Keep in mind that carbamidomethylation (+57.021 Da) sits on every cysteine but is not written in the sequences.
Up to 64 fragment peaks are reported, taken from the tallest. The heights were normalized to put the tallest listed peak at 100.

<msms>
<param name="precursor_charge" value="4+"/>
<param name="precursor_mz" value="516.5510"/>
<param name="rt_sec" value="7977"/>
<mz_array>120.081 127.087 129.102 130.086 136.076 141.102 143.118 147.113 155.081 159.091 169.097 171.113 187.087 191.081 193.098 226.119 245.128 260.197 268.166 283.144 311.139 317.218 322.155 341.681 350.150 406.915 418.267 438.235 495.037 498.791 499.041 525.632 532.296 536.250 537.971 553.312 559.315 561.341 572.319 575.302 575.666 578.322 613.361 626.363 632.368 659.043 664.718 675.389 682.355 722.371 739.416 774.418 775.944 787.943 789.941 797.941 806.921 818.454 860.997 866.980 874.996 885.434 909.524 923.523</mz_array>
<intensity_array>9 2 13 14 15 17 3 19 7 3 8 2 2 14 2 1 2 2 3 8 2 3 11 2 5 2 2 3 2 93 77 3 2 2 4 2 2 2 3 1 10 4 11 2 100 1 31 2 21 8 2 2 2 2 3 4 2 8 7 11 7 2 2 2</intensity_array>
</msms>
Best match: APGIIPRISVREPMQTGIK
Confidence: very high
Mods: none; Monoisotopic mass: 2062.1721 Da; Mass error: +1.3 ppm; Explained intensity: 68%; Bond coverage: 10 of 18
Fragment ions: 129.102: y1-H2O+; 130.086: y1-NH3+; 141.102: a2+; 147.113: y1+; 169.097: b2+; 226.119: b3+; 260.197: y2+; 268.166: PGI internal; 317.218: y3+; 418.267: y4+; 498.791: y18++++; 499.041: y18++++ isotope; 537.971: y14+++; 575.666: y15+++; 613.361: y16+++; 632.368: y17+++; 664.718: y18+++; 774.418: y7+; 797.941: y14-NH3++

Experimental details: Species of origin: Homo sapiens. Conditions of this sample: method: Q Exactive, LC-MS/MS. Protease: trypsin. How were the ions fragmented? By HCD.